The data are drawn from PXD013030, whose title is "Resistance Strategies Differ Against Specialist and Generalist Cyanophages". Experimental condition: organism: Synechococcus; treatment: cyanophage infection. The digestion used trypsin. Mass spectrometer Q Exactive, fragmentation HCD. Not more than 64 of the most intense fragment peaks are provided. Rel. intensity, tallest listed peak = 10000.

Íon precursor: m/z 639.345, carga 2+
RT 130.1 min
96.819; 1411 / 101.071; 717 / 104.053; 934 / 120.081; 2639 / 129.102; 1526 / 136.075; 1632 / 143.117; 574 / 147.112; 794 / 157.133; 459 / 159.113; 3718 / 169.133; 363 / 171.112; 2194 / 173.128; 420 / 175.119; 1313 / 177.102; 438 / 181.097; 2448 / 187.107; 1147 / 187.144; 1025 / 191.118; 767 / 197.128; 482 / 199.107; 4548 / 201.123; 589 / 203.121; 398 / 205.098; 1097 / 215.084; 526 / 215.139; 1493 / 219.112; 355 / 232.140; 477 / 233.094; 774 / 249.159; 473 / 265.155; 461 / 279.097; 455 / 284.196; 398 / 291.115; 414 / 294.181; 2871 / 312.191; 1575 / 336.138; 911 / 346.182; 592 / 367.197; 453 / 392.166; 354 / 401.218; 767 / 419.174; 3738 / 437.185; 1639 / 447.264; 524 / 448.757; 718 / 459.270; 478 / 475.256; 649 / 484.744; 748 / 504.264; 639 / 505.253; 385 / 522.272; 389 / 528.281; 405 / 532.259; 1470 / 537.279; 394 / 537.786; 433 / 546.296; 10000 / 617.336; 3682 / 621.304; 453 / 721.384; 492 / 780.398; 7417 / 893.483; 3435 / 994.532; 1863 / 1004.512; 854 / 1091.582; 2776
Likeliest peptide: SVPTIYASLNGR [almost certain, 99%]
Modified residues: none
Chemical formula: C56H92N16O18
Theoretical neutral mass: 1276.6776 Da
Intensity explained: 66%
Bond coverage: 10 of 11
Measured neutral mass: 1276.675 Da
Peptide ends: one end was not made by the enzyme
Order not fixed by the main ion series: S1-V2
Peak identities: y1 175.119; y2 232.140; y3 346.182; y4 459.270; y5 546.296; y6 617.336; y7 780.398; y8 893.483; y9 994.532; y10 1091.582; b2 187.107; y10-NH3^2+ 537.786; b4-H2O 367.197; a2 159.113; internal VP-CO 169.133; internal PT-CO 171.112; internal SL-CO 173.128; internal PT-H2O 181.097; internal TI-CO 187.144; internal VP 197.128; internal PT 199.107; internal SL 201.123; internal TI 215.139; internal PTI-H2O 294.181; internal PTI 312.191; internal PTIY 475.256; Y immonium 136.075